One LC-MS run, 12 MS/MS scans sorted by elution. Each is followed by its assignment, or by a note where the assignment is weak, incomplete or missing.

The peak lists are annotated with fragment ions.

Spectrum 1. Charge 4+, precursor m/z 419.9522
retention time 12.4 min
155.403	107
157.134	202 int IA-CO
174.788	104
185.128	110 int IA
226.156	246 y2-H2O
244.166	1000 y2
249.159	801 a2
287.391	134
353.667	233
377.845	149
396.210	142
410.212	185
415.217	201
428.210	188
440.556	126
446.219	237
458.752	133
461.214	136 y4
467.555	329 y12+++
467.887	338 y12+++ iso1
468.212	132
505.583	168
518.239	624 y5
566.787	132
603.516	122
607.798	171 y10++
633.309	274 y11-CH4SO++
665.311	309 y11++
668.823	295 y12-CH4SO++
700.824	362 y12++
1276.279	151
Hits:
1) YIADKH[+57.0215]NM[+15.9949]LGGC[+57.0215]PK, probability 15%
2) YIADK[+57.0215]HNM[+15.9949]LGGC[+57.0215]PK, probability 10%
3) YIAD[+57.0215]KHNM[+15.9949]LGGC[+57.0215]PK, probability 10%
These differ only in where the modification sits.

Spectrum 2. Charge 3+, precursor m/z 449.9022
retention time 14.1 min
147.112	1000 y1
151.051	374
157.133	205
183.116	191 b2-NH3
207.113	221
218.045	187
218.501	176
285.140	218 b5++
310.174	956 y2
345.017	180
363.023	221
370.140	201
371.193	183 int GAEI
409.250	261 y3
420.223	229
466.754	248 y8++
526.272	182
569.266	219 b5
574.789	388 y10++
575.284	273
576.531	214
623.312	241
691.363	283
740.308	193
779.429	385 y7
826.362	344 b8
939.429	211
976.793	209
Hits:
1) AKTDH[+15.9949]GAEIVYK, probability 90%
Modified residues: oxidation on H5
Chemical formula: C59H94N16O20
Monoisotopic mass: 1346.6830 Da
Cleavages seen: 7 of 11
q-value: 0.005
Taxon: Homo sapiens
Stretches of unproven order: A1-K2, T3-D4, G6-E8

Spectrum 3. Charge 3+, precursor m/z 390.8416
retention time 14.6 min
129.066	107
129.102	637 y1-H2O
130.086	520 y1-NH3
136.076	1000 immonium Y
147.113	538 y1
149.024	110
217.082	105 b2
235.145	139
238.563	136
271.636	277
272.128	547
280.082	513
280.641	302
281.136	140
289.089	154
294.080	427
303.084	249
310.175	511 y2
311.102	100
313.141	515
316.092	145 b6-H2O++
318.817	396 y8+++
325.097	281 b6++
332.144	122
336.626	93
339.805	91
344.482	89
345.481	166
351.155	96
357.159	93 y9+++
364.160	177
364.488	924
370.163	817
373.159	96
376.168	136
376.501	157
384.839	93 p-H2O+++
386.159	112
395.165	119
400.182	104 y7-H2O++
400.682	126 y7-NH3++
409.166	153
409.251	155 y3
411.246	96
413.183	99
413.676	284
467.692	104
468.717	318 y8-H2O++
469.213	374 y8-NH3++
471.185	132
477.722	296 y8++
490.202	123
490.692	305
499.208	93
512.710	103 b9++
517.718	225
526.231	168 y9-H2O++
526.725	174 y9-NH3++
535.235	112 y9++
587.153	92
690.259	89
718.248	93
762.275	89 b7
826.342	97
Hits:
1) TDHGAEIVYK plus a calcium ion in place of two protons (+37.947 Da), site not determined, probability 90%
Taxon: Homo sapiens

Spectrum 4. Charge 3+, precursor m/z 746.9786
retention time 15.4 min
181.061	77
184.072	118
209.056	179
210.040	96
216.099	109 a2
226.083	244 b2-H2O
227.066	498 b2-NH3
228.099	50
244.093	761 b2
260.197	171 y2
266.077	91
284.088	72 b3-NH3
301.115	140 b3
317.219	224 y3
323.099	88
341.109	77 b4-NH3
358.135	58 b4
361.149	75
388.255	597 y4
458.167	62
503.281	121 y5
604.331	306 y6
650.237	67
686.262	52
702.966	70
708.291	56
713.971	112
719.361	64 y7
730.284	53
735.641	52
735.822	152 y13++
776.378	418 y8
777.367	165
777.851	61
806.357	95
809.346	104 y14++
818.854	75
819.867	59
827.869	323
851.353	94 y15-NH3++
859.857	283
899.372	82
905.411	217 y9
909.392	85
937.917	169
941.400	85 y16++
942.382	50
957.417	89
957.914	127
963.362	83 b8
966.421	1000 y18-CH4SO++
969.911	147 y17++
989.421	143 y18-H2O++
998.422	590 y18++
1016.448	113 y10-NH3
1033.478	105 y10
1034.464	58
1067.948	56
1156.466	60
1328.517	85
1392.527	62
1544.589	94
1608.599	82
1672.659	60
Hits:
1) DQGGYTM[+15.9949]H[+57.0215]QDQEGDTDAGLK, probability 60%
2) DQGGYTM[+15.9949]HQD[+57.0215]QEGDTDAGLK, probability 10%
These differ only in where the modification sits.

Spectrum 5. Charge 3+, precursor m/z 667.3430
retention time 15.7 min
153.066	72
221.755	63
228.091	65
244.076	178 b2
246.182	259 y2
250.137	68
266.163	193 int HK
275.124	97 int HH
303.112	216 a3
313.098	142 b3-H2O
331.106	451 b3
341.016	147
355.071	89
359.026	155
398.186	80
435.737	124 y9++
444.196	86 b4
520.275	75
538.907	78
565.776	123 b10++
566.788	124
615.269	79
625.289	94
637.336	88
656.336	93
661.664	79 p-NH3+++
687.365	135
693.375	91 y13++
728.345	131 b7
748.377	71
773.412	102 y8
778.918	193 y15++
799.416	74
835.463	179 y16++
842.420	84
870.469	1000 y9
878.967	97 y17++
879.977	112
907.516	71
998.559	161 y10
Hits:
1) [+26.0157]-C[+57.0215]GSLGNIHHKPGGGQVEVK, probability 90%
Modified residues: an acetaldehyde adduct on the N-terminus and carbamidomethylation on C1
Monoisotopic mass: 1999.0058 Da
Cleavages seen: 9 of 18
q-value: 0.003
Taxon: Homo sapiens
Stretches of unproven order: C1-G2, G5-N6, G12-E17, V18-K19

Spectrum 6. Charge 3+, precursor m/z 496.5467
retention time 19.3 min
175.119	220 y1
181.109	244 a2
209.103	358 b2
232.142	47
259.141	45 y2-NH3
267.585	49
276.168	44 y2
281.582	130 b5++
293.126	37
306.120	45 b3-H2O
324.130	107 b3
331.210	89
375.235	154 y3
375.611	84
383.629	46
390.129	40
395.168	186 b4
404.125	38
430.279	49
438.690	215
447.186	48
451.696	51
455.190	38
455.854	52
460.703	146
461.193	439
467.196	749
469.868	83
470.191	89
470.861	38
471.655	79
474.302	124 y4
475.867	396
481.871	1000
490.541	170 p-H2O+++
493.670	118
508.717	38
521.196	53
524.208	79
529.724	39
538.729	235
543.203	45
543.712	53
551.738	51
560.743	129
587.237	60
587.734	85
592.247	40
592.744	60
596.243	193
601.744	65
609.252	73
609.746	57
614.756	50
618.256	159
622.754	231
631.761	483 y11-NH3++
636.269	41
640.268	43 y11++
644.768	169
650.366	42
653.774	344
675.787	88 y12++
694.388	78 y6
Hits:
1) HADAEMTGYVVTR + a calcium ion in place of two protons (+37.947 Da) (site open), probability 90%
Taxon: Homo sapiens

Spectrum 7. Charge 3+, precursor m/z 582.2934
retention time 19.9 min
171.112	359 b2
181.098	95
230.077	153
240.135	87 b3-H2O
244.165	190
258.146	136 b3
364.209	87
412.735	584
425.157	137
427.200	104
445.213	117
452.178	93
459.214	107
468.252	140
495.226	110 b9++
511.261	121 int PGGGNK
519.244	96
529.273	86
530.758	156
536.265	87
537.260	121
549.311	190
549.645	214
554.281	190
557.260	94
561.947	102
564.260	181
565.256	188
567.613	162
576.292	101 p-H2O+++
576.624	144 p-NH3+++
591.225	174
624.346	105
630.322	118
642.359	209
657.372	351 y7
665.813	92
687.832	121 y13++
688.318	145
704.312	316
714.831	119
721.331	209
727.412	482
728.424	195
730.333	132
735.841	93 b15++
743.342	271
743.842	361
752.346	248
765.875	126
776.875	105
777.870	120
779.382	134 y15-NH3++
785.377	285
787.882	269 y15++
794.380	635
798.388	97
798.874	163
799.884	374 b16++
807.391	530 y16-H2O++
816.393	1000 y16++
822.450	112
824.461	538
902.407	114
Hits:
1) IGSLDNITHVPGGGNKK plus a calcium ion in place of two protons (+37.947 Da), site not determined, probability 90%
Taxon: Homo sapiens

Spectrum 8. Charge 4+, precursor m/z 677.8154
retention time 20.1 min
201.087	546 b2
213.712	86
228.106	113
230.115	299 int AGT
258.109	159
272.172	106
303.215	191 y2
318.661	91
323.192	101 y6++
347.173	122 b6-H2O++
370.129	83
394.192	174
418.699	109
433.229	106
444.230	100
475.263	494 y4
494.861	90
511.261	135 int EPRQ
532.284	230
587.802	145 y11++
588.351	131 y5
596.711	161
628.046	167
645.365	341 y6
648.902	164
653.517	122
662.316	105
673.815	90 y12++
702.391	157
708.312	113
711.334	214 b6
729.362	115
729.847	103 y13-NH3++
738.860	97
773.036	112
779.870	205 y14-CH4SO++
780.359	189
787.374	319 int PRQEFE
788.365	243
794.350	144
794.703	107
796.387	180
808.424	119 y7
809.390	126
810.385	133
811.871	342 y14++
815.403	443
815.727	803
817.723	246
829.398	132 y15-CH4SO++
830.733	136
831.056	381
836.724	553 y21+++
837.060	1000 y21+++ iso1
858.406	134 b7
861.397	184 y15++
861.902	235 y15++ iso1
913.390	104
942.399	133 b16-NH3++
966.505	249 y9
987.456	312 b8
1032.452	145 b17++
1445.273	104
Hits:
1) AEPRQEFEVM[+15.9949]ED[+57.0215]HAGTYGLGDRK, probability 55%
2) AEPRQEFEVM[+15.9949]E[+57.0215]DHAGTYGLGDRK, probability 15%
These differ only in where the modification sits.

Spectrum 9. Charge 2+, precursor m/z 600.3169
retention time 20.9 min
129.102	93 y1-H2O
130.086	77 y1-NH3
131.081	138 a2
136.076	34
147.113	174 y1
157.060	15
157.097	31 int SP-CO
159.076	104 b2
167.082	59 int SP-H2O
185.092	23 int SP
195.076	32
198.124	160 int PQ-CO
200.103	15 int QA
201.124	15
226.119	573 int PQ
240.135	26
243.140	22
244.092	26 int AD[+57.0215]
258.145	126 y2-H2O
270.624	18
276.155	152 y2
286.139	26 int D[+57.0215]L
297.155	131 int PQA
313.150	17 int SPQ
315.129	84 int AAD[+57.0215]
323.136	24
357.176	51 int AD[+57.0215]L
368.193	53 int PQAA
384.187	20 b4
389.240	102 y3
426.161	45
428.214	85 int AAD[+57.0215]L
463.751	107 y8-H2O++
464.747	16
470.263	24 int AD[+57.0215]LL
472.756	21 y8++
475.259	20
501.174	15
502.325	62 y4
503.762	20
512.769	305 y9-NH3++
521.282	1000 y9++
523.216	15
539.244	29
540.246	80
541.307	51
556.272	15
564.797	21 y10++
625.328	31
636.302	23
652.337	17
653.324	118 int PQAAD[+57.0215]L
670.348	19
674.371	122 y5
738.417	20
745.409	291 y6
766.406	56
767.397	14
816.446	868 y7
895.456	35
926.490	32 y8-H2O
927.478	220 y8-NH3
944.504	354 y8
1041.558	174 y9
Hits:
1) ASPQAAD[+57.0215]LLEK, probability 90%
Modified residues: carbamidomethylation on D7
Chemical formula: C51H86N14O19
Monoisotopic mass: 1198.6194 Da
Cleavages seen: 10 of 10
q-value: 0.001
Taxon: Homo sapiens
Stretches of unproven order: none

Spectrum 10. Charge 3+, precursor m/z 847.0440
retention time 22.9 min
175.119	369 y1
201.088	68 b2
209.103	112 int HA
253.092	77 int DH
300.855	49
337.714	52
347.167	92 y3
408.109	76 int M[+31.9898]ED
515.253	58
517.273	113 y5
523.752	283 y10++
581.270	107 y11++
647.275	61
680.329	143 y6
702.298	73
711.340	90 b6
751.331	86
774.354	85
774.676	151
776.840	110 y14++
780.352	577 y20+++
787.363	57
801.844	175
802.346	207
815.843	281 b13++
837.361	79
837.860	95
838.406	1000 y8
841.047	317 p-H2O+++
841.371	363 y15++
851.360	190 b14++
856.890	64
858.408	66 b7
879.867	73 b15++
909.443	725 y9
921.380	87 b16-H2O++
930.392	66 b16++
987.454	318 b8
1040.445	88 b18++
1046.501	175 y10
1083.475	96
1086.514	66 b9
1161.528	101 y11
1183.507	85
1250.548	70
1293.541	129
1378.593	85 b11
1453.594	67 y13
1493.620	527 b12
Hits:
1) AEPRQEFEVM[+31.9898]EDHAGTYGLGDR, probability 85%
Modified residues: dioxidation on M10
Chemical formula: C106H159N31O40S
Monoisotopic mass: 2538.1081 Da
Cleavages seen: 15 of 21
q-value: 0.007
Taxon: Homo sapiens
Stretches of unproven order: A1-E2, P3-E6, M10-E11, G20-D21

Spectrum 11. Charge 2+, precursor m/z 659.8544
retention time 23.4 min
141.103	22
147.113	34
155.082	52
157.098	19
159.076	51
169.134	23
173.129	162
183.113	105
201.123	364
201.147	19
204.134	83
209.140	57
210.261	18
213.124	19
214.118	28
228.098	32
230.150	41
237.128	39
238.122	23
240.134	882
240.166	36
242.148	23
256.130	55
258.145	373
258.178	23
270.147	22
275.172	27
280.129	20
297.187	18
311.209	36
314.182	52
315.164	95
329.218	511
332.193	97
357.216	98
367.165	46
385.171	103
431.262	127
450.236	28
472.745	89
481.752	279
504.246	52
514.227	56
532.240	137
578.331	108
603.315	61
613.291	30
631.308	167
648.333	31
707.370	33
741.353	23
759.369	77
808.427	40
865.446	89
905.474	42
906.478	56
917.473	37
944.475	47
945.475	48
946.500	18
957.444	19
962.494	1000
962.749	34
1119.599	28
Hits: unidentified

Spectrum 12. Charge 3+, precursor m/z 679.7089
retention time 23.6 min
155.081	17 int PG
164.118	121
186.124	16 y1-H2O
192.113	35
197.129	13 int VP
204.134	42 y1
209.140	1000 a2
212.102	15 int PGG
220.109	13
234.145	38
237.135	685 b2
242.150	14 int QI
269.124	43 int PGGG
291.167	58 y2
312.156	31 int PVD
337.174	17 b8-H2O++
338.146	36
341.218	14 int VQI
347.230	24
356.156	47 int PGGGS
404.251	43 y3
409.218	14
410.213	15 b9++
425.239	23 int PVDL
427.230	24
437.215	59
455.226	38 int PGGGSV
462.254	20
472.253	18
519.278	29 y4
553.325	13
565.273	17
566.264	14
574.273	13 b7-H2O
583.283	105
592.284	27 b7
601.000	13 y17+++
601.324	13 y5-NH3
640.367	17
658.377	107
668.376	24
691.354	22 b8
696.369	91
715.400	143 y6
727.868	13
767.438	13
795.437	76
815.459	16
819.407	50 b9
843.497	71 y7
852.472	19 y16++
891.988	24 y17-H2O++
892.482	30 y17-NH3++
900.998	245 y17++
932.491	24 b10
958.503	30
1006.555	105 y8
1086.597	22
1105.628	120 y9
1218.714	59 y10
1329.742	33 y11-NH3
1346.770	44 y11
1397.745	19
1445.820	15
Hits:
1) HVPGGGSVQIVYKPVDLSK[+57.0215], probability 70%

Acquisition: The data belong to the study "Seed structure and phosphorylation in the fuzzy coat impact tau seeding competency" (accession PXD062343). Organism(s): Homo sapiens. Sample details: treatment: SAPK4 (MAPK13) kinase. The proteins had been digested by trypsin. Instrument: Orbitrap Exploris 480, HCD.